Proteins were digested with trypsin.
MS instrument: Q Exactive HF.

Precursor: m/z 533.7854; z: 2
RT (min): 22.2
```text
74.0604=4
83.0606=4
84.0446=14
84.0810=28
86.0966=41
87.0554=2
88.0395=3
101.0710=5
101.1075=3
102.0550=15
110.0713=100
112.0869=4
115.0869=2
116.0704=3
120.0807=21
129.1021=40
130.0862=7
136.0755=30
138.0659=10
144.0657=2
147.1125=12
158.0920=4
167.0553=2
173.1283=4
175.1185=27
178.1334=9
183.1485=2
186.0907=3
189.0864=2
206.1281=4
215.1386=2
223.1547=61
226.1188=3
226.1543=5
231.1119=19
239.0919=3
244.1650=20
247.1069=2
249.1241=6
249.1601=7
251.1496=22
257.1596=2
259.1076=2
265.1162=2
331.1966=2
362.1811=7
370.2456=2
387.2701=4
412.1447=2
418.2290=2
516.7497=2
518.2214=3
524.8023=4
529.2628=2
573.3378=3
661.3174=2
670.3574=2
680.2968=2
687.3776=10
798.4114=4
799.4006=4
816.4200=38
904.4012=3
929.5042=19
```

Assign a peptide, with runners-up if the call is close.
HIENGELVR (confidence 99%)

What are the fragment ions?
84.0446 (Imm-E-H2O), 86.0966 (Imm-L/I), 87.0554 (Imm-N), 102.0550 (Imm-E), 110.0713 (Imm-H), 112.0869 (Imm-R-NH3), 158.0920 (y1-NH3), 175.1185 (y1), 223.1547 (a2), 251.1496 (b2), 257.1596 (y2-NH3), 362.1811 (b3-H2O), 370.2456 (y3-NH3), 387.2701 (y3), 573.3378 (y5), 670.3574 (y6-NH3), 680.2968 (b6), 687.3776 (y6), 798.4114 (y7-H2O), 799.4006 (y7-NH3), 816.4200 (y7), 929.5042 (y8)

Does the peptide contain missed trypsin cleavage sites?
It has none.

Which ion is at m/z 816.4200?
Peak at m/z 816.4200, assigned y7: the last 7 residues (ENGELVR), charge 1+.